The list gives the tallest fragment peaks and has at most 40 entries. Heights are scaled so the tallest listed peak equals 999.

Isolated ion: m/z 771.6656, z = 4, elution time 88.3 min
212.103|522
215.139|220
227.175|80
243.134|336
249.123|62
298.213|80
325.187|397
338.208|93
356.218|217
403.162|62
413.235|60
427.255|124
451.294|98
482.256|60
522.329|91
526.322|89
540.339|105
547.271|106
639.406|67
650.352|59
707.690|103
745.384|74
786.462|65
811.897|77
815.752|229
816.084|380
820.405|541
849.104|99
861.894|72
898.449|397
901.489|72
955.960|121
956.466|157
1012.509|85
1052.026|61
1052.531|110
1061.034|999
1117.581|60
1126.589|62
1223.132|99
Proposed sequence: ELLLAVPNLPLDGVPPGKDEDDNVEIRR (fairly confident)
Modified residues: none
Molecular formula: C135H223N37O45
Monoisotopic mass: 3082.6299 Da
Intensity explained: 90%
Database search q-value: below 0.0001
From protein: Serine--tRNA ligase (serS, A1B4S2)
Organism: Paracoccus denitrificans
Measured neutral mass: 3082.633 Da
Fragment assignments:
mz,ion
786.462,y6
901.489,y7
820.405,y14(2+)
547.271,y14(3+)
898.449,y16(2+)
955.960,y17(2+)
1012.509,y18(2+)
1061.034,y19(2+)
707.690,y19(3+)
1117.581,y20(2+)
745.384,y20(3+)
1223.132,y22(2+)
815.752,y22(3+)
243.134,b2
356.218,b3
540.339,b5
639.406,b6
811.897,y14-NH3(2+)
1052.026,y19-H2O(2+)
1052.531,y19-NH3(2+)
338.208,b3-H2O
451.294,b4-H2O
522.329,b5-H2O
215.139,a2
212.103,int. PN
227.175,int. LL
298.213,int. LLA
325.187,int. PNL
650.352,int. PNLPLD
816.084,y22(3+) M+1
956.466,y17(2+) M+1

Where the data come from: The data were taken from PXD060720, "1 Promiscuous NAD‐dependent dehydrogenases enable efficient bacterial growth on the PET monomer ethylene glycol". The sample was taken from Paracoccus denitrificans SD1. Sample details: material: cells. Digestion protease: trypsin. Mass spectrometer Orbitrap Exploris 480, fragmentation HCD.